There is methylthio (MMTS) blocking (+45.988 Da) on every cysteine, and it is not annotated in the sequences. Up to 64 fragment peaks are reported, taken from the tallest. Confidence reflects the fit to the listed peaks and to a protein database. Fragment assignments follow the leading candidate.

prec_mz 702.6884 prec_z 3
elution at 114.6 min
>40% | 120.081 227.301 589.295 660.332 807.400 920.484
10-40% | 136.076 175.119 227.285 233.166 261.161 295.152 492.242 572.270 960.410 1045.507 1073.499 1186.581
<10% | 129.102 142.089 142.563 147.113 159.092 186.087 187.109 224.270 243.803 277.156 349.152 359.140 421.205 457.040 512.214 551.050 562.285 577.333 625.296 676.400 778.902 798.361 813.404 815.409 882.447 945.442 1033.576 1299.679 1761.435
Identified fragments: 175.119 -> y1 +R, 492.242 -> y4 +STE, 589.295 -> y5 +P, 295.152 -> y5++, 660.332 -> y6 +A, 807.400 -> y7 +F, 920.484 -> y8 +I, 1033.576 -> y9 +I, 349.152 -> b3 +YGQ, 512.214 -> b4 +Y, 625.296 -> b5 +L, 960.410 -> b8 +YDG, 1073.499 -> b9 +L, 1186.581 -> b10 +I, 1299.679 -> b11 +I, 572.270 -> y5-NH3, 1045.507 -> a9, 186.087 -> int. GQ, 233.166 -> int. IF-CO, 261.161 -> int. IF, 277.156 -> int. YL, 120.081 -> immonium F, 136.076 -> immonium Y
Top candidate: YGQYLYDGLIIFAPSTER
Probability correct: 99%
Mods: none | Formula: C99H144N22O29 | Monoisotopic mass: 2105.0470 Da | Share of listed intensity explained: 76% | Bonds covered: 11 of 17 | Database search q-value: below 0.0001 | Observed mass: 2105.043 Da

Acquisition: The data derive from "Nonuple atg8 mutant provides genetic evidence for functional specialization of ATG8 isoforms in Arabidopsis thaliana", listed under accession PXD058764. Sample origin: Arabidopsis thaliana. Seedlings in ½ MS or nitrogen-free ½ MS overnight, 50 µM biotin 1 h; streptavidin pull-down, on-bead trypsin digestion; nanoLC C18 120 min gradient, Orbitrap Exploris 480 DDA with FAIMS (CV −45/−60/−75 V). Sample details: strain: Col-0; material: seedlings, 7-day-old; extract: streptavidin pull-down of biotinylated proteins, on-bead trypsin digest. Cleaved with trypsin. The spectra come from Orbitrap Exploris 480, and fragmentation was by HCD.